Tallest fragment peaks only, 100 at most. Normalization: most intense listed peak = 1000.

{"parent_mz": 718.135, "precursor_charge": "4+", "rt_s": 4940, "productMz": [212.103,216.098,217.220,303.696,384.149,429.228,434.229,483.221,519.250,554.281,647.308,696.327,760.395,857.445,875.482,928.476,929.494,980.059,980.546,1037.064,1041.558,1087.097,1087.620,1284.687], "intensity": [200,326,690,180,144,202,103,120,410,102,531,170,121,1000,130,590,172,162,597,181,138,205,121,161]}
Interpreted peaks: 212.103 (int(NP)) | 216.098 (b2) | 384.149 (int(PNGD)) | 429.228 (y8^2) | 483.221 (int(PNGDV)) | 519.250 (y5) | 647.308 (y6) | 760.395 (y7) | 857.445 (y8) | 928.476 (y9) | 980.059 (y18^2) | 1037.064 (y19^2) | 1041.558 (y10) | 1284.687 (y12)
Rank 1: TNPNGDVVNPLTLHLDKIAPIQSEAGR [0.90]
PTMs: none
Theoretical neutral mass: 2868.5094 Da
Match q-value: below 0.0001
Protein: Oxalate decarboxylase family bicupin (IGS65_008370, A0AAX1K1N7)
Residues: 217-243
Protein's organism: Streptococcus mutans
Observed mass: 2868.511 Da
Residues the ladder does not order: T1-N2, P3-V8, P10-L15, D16-K17, S23-R27

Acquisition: Sample organism: Streptococcus mutans serotype C. Recorded for this sample: material: cytoplasmic membrane; medium: Terleckyj defined medium; genotype: sfp deletion. Proteins were cut into peptides with trypsin. Data acquired on Q Exactive HF.